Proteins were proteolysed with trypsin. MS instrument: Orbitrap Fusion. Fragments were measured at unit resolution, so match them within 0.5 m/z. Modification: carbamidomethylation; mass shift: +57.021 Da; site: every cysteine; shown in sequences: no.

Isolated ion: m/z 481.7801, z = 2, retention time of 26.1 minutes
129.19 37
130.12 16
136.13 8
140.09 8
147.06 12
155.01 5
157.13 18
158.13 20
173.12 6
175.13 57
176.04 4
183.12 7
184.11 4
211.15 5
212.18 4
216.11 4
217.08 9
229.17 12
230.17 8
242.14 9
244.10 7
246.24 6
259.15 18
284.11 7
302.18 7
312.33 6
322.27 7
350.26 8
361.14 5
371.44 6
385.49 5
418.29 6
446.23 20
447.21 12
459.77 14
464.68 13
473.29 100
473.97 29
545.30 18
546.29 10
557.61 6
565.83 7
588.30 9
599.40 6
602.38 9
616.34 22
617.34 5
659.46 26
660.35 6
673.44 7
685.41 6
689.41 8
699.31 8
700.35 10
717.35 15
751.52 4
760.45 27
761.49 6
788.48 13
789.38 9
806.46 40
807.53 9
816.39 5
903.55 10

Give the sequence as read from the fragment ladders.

With a charge of 2+, the precursor at m/z 481.7801 amounts to 961.546 Da as a neutral molecule.

y series (read from the C-terminus; start 19.018, water plus a proton):
y1 175.13: +156.11 = R
y2 246.24: +71.11 = A
y4 418.29: +172.05 = perhaps A + T, or D + G (order unknown)
y6 602.38: +184.09 = perhaps A + L/I, or P + S (order unknown)
y7 659.46: +57.08 = G
y8 806.46: +147.00 = F
Last y ion to whole peptide (MH+): 156.09 = R

b ions read from the N-terminal end; the starting point is a proton (1.007):
b(n) 361.14: +360.13 = a gap (residues unknown)
b(n) 545.30: +184.16 = perhaps A + L/I, or P + S (order unknown)
b(n) 616.34: +71.04 = A
b(n) 717.35: +101.01 = T
b(n) 788.48: +71.13 = A
Step from the final b ion to the whole peptide (MH+ - H2O): 156.06 = R

From these steps alone: RFG[184.16 Da]ATAR.

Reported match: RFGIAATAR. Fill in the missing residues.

- IA: calculated 184.121, observed 184.16
Calculated mass 961.546 Da; observed 961.546 Da.

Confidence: 99%
What each peak is:
* 175.13 = y1
* 246.24 = y2
* 418.29 = y4
* 602.38 = y6
* 659.46 = y7
* 806.46 = y8
* 361.14 = b3
* 545.30 = b5
* 616.34 = b6
* 717.35 = b7
* 788.48 = b8
* 157.13 = y1-H2O
* 158.13 = y1-NH3
* 229.17 = y2-NH3
* 599.40 = b6-NH3
* 699.31 = b7-H2O
* 700.35 = b7-NH3
* 129.19 = a1
* 689.41 = a7
* 760.45 = a8
* 617.34 = b6 13C
* 660.35 = y7 13C
* 807.53 = y8 13C